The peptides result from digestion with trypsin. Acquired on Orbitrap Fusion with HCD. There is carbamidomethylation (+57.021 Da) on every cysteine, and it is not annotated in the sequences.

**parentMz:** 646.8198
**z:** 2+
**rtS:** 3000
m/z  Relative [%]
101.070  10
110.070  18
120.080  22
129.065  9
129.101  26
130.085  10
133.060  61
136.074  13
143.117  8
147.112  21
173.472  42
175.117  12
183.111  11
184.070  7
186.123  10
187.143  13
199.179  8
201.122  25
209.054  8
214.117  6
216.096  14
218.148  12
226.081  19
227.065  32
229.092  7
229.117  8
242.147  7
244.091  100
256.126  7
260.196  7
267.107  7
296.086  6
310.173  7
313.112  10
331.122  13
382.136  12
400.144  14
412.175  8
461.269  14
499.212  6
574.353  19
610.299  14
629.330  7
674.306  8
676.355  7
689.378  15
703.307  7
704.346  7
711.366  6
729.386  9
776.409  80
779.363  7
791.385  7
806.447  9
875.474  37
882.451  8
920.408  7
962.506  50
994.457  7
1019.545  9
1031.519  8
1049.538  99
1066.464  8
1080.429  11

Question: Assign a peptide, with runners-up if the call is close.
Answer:
1. DQSSVSDLNSLK (prob. 99%)

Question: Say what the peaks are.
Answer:
mz,ion
244.091,b2
1049.538,y10
776.409,y7
962.506,y9
875.474,y8
227.065,b2-NH3
129.101,y1-H2O
201.122,SL internal
147.112,y1
574.353,y5
226.081,b2-H2O
689.378,y6
216.096,a2
400.144,b4-H2O
461.269,y4
331.122,b3
183.111,SL-H2O internal
130.085,y1-NH3
313.112,b3-H2O
101.070,immonium Q
229.117,DL internal
260.196,y2
499.212,b5-H2O

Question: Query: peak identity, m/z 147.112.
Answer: At m/z 147.112: y1, corresponding to the last residue (K), charge 1+.

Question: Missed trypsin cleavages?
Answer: The peptide contains none.

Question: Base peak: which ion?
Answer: The m/z 244.091 peak is b2, meaning the first 2 residues (DQ), charge 1+.

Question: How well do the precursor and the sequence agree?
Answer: Calculated m/z: 646.8201; error: -0.4 ppm.